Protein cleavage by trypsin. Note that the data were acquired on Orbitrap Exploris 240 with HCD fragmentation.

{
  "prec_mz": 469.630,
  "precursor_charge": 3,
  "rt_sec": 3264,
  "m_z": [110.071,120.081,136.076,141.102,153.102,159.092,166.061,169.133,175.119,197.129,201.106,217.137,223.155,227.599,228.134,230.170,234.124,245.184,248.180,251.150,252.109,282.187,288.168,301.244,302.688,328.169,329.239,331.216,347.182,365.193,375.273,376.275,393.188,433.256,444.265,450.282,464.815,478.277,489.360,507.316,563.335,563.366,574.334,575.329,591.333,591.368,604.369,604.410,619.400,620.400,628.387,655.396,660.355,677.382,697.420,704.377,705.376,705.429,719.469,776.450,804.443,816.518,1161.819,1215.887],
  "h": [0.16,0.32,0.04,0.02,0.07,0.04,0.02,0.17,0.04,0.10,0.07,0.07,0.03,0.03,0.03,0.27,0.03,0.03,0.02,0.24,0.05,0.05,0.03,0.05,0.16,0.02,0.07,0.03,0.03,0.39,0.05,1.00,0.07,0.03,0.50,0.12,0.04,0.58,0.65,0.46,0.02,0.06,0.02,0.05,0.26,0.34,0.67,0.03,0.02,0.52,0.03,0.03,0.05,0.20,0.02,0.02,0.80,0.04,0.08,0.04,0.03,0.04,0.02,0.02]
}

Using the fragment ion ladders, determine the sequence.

A neutral mass of 1405.868 Da follows from the precursor at m/z 469.630 with charge 3+.

y fragments, read from the C-terminus, starting with one water and one proton (19.018):
y1 376.275: +357.257 = K(+229.16)
y2 489.360: +113.085 = L/I
y3 620.400: +131.040 = M
y4 719.469: +99.069 = V
y5 816.518: +97.049 = P
How far from the last y ion to MH+? 590.36 = a gap, left open

The b series goes from the N-terminus, and its starting value is a proton (1.007):
b2 251.150: +250.143 = tentatively H + L/I, order unknown
b3 365.193: +114.043 = N
b4 478.277: +113.084 = L/I

The complement of y 816.518 lies 113.09 from b 478.277: L/I

Combined: [250.143]NLLPVMLK[+229.1629]. These steps give only the mass of each gap. L = Leu or Ile.

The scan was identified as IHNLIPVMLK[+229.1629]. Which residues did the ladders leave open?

IH accounts for the 250.143 gap (calc. 250.143).
Peptide mass: 1405.868 Da (calculated).

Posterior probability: 99%
Ion assignments:
  110.071 imm H
  169.133 PV-28 internal
  197.129 PV internal
  223.155 a(2)
  228.134 NL internal
  230.170 tag ion
  245.184 y(2)(2+)
  251.150 b(2)
  252.109 HN internal
  328.169 PVM internal
  347.182 b(3)-18
  365.193 b(3)
  376.275 y(1)
  450.282 a(4)
  478.277 b(4)
  489.360 y(2)
  574.334 b(5)-17
  620.400 y(3)
  719.469 y(4)
  816.518 y(5)